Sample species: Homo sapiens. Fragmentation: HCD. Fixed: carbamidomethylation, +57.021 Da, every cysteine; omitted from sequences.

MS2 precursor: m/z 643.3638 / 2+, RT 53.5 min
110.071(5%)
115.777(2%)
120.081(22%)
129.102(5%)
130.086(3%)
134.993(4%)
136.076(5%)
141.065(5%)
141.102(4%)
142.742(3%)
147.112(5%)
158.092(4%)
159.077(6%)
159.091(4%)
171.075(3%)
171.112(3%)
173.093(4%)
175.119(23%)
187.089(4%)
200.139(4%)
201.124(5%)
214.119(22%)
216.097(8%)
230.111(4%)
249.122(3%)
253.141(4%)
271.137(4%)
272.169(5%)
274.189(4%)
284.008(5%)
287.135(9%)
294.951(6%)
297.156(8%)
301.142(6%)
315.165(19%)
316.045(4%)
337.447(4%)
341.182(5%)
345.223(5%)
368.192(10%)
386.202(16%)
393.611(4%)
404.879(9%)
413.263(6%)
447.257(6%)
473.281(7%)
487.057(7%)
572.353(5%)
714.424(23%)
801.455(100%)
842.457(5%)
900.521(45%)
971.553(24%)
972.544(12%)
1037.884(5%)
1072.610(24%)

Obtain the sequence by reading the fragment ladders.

The precursor sits at m/z 643.3638 with charge 2+, so the neutral mass is 1284.713 Da.

y ladder, read from the C-terminal end, beginning with water plus a proton (19.018):
y1 175.119: +156.101 = R
y2 274.189: +99.070 = V
y3 345.223: +71.034 = A
y4 473.281: +128.058 = Q
y5 572.353: +99.072 = V
y7 714.424: +142.071 = a mass that would fit A + A
y8 801.455: +87.031 = S
y9 900.521: +99.066 = V
y10 971.553: +71.032 = A
y11 1072.610: +101.057 = T
From the final y ion to the full peptide (MH+): 213.11 = a gap (could be G + R, or N + V, in either order)

b series, read from the N-terminus, beginning at a proton (1.007):
b2 214.119: +213.112 = a gap (could be G + R, or N + V, in either order)
b3 315.165: +101.046 = T
b4 386.202: +71.037 = A

What the steps support is (213.112 Da)TAVS(142.071 Da)VQAVR; they leave the rest open.

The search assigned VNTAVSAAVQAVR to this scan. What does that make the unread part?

The gap of 213.112 is VN, calculated 213.111.
The gap of 142.071 is AA, calculated 142.074.
The whole peptide comes to 1284.715 Da, against 1284.713 measured.

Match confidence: very strong
Fragment ions: y1+ +R at 175.12; y2+ +V at 274.19; y3+ +A at 345.22; y4+ +Q at 473.28; y5+ +V at 572.35; y7+ +AA at 714.42; y8+ +S at 801.46; y9+ +V at 900.52; y10+ +A at 971.55; y11+ +T at 1072.61; b2+ +VN at 214.12; b3+ +T at 315.17; b4+ +A at 386.20; y1-NH3+ at 158.09; b3-H2O+ at 297.16; b4-H2O+ at 368.19; internal SA-H2O at 141.07; internal SA at 159.08; internal AV at 171.11; internal TA at 173.09; internal NT at 216.10; internal SAA at 230.11; internal NTA at 287.14